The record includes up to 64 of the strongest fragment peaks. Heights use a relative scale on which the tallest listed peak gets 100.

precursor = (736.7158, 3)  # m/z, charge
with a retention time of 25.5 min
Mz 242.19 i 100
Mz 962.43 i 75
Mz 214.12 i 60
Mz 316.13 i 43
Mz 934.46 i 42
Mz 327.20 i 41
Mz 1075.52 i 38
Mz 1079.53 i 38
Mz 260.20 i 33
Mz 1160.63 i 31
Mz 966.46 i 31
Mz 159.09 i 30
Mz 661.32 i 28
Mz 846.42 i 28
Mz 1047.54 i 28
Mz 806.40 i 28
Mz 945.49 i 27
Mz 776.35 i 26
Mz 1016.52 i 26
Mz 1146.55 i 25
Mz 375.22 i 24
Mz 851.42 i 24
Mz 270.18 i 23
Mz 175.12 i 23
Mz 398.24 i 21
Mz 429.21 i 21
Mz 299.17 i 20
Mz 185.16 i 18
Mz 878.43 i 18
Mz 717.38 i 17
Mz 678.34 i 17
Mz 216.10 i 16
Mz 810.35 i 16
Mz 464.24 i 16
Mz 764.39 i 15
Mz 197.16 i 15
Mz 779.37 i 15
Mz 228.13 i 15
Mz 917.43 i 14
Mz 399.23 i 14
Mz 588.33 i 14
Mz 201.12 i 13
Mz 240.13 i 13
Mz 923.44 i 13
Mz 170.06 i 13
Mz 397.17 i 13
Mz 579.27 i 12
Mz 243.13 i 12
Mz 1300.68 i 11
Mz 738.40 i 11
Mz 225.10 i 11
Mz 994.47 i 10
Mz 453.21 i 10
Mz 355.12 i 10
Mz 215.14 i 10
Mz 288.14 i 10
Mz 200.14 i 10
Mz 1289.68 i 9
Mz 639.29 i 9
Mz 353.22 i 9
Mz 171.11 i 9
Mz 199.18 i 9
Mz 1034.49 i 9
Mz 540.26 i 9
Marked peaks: [(260.20, "y2+"), (375.22, "y3+"), (588.33, "y5+"), (717.38, "y6+"), (846.42, "y7+"), (945.49, "y8+"), (1016.52, "y9+"), (1300.68, "y12+"), (270.18, "b2+"), (399.23, "b3+"), (1079.53, "b9+"), (540.26, "b9++"), (464.24, "y8-H2O++"), (966.46, "b17-NH3++"), (242.19, "a2+"), (299.17, "int NIA"), (398.24, "int NIAV"), (453.21, "int EVSH"), (159.09, "imm W")]
First choice: (cam)-VIEVSHWGNIAVEENVDLK
Confidence in the match: moderate, 70%
Other contenders: none of these [very low, 30%]
Precursor neutral mass: 2207.126 Da

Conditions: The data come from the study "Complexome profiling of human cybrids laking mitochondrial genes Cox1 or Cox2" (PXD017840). The sample was taken from Homo sapiens. The sample: run type: fraction series; strain: 143B osteosarcoma-derived cybrid; genotype: lacking mitochondrial MT-CO1 (Cox1); extract: blue-native gel slice, in-gel tryptic digest; fraction: 30. The peptides come from proteins digested with trypsin. Instrument: Q Exactive; fragmentation: HCD.